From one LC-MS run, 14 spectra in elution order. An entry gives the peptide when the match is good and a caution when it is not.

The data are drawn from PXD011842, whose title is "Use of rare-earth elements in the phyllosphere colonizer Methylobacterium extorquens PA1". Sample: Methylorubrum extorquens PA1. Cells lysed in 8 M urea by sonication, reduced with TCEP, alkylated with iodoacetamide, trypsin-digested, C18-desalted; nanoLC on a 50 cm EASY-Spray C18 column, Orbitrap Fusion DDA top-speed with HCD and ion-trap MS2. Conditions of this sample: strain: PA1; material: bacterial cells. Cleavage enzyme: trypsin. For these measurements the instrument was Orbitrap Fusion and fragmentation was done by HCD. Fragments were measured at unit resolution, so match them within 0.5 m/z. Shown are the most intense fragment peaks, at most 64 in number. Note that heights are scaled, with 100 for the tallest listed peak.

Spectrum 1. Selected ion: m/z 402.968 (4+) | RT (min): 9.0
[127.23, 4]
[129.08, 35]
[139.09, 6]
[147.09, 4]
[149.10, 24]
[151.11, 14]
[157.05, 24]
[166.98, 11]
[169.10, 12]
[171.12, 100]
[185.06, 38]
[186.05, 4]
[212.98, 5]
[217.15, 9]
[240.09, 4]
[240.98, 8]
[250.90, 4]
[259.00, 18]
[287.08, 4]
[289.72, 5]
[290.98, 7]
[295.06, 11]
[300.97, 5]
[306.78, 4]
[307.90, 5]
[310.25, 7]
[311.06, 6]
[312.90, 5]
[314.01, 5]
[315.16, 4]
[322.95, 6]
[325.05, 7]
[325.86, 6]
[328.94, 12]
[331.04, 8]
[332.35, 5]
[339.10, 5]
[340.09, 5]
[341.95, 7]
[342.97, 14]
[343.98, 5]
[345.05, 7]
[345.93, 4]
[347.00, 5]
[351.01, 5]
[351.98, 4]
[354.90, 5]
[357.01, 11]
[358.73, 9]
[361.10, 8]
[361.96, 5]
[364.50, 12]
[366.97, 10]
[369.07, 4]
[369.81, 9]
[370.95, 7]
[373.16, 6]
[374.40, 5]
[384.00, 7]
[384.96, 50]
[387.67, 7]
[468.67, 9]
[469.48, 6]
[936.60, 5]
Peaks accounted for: none
What it could be: no peptide assigned

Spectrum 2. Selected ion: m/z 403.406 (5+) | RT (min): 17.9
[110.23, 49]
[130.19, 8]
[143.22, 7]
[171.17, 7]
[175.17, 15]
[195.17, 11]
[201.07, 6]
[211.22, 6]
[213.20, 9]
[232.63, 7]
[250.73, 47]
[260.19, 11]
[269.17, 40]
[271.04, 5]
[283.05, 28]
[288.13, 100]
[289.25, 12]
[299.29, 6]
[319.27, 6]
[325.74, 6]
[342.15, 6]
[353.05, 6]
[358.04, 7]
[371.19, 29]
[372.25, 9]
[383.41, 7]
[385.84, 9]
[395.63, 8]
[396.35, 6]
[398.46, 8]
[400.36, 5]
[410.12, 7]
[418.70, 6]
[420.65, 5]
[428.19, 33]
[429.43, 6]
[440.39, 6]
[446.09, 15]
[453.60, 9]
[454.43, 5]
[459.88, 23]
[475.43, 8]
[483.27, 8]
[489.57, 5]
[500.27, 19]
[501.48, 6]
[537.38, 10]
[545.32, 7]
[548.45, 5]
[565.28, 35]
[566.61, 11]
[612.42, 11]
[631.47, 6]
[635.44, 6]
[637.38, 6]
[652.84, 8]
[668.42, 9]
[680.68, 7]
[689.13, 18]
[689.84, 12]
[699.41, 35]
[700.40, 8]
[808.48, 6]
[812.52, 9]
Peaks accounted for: none
What it could be: no reliable match

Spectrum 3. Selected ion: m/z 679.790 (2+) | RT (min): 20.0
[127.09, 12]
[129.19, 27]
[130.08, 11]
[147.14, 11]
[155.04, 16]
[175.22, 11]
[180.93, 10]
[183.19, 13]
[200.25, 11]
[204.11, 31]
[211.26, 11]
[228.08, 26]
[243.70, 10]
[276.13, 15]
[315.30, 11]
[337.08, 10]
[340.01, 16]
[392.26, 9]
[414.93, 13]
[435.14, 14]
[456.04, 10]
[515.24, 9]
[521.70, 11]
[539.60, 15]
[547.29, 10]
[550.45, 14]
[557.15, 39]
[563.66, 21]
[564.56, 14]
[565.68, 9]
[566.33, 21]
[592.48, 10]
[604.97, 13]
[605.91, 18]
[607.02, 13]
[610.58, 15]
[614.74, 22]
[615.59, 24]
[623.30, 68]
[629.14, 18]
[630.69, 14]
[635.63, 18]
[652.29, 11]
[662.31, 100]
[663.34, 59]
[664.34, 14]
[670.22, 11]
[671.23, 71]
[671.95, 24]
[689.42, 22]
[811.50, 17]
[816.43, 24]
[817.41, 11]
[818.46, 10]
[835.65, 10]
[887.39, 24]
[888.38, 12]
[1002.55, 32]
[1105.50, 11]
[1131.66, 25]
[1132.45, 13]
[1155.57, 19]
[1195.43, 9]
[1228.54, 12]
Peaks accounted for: none
What it could be: unassigned

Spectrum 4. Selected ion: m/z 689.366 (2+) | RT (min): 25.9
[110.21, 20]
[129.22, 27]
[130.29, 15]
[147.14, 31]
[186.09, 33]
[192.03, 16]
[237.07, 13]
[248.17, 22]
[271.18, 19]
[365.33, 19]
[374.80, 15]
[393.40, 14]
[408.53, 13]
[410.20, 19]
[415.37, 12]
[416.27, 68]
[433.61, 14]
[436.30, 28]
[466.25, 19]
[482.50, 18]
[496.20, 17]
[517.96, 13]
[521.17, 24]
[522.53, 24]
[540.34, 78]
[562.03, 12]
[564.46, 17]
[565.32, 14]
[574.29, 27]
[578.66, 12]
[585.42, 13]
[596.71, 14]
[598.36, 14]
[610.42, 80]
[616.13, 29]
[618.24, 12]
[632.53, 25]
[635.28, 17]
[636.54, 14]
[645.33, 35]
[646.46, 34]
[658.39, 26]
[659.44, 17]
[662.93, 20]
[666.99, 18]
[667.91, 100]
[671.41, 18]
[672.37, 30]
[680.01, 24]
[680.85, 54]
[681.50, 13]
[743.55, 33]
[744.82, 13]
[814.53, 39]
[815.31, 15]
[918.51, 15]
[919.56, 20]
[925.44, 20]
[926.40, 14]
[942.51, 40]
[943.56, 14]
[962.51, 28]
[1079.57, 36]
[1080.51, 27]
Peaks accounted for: none
What it could be: unidentified

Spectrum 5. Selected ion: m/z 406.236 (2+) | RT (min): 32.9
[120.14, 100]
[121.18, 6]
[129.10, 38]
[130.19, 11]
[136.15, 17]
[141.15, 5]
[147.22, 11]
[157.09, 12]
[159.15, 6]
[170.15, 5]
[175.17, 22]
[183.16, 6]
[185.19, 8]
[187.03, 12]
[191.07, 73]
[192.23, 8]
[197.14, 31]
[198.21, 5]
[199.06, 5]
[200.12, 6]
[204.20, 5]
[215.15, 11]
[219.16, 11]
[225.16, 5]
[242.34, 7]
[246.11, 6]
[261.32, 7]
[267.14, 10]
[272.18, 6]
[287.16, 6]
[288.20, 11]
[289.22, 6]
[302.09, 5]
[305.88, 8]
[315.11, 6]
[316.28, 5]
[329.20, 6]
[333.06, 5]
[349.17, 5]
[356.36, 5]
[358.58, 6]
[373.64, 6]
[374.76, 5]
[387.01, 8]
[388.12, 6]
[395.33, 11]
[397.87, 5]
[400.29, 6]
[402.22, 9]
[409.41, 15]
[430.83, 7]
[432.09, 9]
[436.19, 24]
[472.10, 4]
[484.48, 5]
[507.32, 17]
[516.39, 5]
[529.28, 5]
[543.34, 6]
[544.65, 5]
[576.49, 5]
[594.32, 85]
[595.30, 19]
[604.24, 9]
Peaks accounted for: none
What it could be: unidentified

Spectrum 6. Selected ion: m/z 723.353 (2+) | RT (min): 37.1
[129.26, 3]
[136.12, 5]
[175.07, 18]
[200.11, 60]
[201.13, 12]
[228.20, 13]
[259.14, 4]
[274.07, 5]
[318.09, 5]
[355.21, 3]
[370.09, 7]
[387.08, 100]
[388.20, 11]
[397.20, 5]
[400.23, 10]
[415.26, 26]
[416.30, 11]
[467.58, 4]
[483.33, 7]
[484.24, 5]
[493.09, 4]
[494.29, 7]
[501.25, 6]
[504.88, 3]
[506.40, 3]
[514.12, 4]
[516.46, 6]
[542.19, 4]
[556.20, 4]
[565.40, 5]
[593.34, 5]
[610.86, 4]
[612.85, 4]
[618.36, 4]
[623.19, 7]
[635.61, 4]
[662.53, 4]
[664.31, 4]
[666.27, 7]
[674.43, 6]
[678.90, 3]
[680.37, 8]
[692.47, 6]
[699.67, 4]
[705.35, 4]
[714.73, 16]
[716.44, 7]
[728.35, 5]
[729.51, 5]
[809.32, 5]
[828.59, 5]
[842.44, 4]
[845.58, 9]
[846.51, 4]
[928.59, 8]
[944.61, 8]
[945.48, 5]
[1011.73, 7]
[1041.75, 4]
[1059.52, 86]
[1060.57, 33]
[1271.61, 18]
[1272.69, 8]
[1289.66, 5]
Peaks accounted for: none
What it could be: unknown

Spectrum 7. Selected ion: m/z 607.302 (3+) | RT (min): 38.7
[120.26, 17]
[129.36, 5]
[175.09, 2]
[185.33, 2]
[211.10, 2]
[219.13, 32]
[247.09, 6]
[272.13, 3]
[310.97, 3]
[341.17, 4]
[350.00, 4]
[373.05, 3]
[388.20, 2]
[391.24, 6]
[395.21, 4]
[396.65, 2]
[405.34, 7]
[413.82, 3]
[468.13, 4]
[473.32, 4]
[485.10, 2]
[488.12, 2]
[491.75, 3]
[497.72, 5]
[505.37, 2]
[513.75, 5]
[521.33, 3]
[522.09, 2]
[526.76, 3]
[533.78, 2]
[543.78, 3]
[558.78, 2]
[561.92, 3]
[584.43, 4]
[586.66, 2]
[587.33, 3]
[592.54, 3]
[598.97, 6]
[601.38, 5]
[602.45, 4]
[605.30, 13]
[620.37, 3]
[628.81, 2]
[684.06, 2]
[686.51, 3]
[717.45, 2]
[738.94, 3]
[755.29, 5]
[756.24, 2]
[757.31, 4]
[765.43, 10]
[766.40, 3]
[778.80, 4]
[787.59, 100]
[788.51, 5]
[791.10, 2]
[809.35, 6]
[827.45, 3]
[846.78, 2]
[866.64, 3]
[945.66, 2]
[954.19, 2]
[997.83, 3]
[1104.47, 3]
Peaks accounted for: 120.26 immonium F; 175.09 y1; 219.13 a2; 247.09 b2; 395.21 y3; 587.33 y5-H2O; 601.38 b5; 605.30 y5; 738.94 y12++; 765.43 y6; 766.40 y6 M+1; 787.59 y13++; 1104.47 y9
What it could be:
1. FVPTRDNPQC(+57.02)PIGYR, 90%

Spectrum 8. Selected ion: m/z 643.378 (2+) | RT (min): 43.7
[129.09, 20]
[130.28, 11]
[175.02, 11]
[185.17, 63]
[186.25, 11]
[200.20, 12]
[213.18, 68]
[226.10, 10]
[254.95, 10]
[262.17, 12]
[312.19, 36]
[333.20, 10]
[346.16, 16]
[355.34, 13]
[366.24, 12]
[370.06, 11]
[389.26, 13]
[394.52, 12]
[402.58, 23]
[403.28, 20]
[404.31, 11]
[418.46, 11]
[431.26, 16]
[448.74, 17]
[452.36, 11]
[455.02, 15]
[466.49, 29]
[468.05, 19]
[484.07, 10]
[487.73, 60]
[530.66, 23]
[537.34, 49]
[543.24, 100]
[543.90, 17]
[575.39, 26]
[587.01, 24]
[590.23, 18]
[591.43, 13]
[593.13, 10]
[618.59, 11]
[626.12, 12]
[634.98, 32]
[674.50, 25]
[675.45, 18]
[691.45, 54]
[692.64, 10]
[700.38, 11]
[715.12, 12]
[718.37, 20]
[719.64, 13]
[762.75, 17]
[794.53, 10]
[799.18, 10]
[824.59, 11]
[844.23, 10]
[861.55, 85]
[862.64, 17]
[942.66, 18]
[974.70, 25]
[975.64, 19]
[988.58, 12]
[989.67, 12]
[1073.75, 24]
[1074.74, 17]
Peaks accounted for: 175.02 y1; 185.17 a2; 213.18 b2; 312.19 b3; 418.46 y3; 487.73 y9++; 537.34 y10++; 587.01 y11++; 691.45 y6; 692.64 y6 M+1; 861.55 y8; 862.64 y8 M+1; 974.70 y9; 975.64 y9 M+1; 1073.75 y10; 1074.74 y10 M+1
What it could be:
1. LVVIGLGSEKDR, 99%

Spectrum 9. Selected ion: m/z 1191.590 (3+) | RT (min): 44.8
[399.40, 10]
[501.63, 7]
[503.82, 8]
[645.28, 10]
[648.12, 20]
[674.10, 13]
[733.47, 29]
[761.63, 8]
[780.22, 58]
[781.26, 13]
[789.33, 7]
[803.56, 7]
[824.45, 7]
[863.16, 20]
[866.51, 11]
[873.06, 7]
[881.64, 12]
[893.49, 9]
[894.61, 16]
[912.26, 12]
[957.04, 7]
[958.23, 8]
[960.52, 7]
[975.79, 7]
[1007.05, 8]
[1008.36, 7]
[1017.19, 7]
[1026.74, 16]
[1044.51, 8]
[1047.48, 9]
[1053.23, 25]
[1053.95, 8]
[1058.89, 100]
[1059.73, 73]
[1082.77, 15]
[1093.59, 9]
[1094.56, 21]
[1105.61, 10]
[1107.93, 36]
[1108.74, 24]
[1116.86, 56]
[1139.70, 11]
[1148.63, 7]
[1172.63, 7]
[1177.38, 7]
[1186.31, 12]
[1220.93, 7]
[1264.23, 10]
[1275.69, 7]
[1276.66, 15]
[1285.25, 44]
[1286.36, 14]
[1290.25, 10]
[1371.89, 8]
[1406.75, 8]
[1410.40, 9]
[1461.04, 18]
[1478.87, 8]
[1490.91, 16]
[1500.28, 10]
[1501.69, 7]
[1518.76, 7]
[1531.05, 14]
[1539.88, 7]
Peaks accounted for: none
What it could be: no confident match

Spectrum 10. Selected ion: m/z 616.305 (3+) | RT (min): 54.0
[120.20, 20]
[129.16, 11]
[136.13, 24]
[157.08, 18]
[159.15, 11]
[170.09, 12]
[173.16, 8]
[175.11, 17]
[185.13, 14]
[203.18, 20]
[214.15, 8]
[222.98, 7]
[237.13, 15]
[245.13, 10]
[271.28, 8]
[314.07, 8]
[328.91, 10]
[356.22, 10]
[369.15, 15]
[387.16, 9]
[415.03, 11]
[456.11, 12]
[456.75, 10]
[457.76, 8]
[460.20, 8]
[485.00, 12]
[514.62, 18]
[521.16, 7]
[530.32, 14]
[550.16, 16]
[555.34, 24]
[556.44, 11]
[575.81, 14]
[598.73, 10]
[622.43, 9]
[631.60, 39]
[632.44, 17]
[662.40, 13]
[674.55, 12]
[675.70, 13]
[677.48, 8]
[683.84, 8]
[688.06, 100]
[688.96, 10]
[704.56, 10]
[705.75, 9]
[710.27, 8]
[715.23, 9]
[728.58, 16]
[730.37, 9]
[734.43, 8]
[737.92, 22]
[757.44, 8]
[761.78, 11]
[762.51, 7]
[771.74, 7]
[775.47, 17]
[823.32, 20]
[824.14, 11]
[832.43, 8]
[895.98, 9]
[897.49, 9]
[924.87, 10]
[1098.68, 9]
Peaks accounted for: 136.13 immonium Y; 157.08 y1-H2O; 173.16 y3++; 175.11 y1 or a2; 185.13 b2-H2O; 203.18 b2; 271.28 y2-NH3; 356.22 b4-H2O; 456.75 y8++; 514.62 y9++; 530.32 y14+++; 550.16 y10++; 631.60 y11++; 662.40 y6; 688.06 y12++; 757.44 y7-H2O; 775.47 y7; 823.32 y15++; 1098.68 y10
What it could be:
1. SDGNVLYADHLSTEGLR, 99%

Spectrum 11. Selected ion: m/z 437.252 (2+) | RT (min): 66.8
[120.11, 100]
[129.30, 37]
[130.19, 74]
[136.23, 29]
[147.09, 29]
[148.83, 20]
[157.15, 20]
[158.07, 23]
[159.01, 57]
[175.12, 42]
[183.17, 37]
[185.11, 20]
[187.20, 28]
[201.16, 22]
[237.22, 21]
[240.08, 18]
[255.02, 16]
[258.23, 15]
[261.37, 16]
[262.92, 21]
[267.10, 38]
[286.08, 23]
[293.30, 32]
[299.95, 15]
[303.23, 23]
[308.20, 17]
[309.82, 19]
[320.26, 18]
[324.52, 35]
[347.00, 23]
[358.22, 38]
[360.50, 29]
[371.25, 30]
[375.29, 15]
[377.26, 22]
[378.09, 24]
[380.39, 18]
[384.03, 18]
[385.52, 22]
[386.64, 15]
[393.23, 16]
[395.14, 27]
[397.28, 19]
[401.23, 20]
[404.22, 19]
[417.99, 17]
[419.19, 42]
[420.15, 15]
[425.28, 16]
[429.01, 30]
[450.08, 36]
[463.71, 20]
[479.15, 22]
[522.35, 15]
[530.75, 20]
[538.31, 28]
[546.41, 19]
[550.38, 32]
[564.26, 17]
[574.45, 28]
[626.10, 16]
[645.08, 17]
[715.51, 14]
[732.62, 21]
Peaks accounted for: none
What it could be: no peptide assigned

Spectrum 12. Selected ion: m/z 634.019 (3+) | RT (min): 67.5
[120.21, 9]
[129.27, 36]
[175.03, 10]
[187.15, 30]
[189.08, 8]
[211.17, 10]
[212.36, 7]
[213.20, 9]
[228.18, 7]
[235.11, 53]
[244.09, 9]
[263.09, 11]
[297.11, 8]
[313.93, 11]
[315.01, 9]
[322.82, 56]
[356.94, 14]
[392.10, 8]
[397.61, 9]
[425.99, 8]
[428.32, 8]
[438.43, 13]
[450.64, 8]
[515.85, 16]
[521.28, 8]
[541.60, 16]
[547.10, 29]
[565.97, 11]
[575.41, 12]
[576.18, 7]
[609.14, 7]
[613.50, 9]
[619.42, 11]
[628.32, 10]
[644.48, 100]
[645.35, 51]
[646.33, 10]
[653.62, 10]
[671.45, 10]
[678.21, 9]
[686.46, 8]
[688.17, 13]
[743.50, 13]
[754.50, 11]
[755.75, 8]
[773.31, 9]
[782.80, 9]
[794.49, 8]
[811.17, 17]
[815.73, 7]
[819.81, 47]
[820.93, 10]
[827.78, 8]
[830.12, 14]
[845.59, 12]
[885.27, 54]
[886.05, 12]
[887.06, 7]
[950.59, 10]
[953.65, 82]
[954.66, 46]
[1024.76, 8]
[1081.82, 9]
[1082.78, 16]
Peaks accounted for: none
What it could be: unknown

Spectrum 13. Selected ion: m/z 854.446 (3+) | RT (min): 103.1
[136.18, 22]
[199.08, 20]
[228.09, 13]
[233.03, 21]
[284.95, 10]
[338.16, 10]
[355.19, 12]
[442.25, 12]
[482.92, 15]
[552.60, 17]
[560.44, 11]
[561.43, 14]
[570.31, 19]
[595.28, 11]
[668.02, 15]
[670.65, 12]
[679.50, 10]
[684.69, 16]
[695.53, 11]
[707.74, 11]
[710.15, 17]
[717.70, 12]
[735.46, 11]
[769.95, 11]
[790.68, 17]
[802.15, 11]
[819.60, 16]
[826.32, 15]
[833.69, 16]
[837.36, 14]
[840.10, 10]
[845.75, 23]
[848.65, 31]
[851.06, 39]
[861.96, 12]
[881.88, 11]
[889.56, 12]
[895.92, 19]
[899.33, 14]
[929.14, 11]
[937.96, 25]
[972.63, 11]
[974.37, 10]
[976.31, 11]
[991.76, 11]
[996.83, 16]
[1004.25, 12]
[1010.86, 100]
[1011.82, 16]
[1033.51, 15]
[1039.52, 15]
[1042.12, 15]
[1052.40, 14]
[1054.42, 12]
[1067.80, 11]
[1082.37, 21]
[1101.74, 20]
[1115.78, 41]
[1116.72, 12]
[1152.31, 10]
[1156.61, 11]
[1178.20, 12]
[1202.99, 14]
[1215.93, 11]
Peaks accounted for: none
What it could be: no confident match

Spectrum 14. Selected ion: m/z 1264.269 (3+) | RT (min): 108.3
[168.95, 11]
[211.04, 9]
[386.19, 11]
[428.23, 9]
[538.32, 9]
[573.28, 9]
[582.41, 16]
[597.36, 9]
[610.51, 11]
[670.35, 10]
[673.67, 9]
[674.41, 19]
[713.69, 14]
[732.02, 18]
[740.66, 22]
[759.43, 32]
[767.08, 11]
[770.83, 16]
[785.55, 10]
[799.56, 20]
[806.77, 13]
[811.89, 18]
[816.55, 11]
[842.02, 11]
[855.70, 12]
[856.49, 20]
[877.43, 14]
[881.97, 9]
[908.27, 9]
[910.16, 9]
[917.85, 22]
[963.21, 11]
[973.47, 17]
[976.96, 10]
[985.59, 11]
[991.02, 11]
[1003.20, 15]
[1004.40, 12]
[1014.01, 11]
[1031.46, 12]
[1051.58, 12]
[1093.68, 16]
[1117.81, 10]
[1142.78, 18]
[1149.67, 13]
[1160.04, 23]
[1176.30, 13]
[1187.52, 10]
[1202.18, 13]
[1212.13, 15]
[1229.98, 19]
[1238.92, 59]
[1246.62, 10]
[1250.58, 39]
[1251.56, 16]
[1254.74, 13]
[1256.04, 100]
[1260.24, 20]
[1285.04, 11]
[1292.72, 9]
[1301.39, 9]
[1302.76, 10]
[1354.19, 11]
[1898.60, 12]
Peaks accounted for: none
What it could be: unknown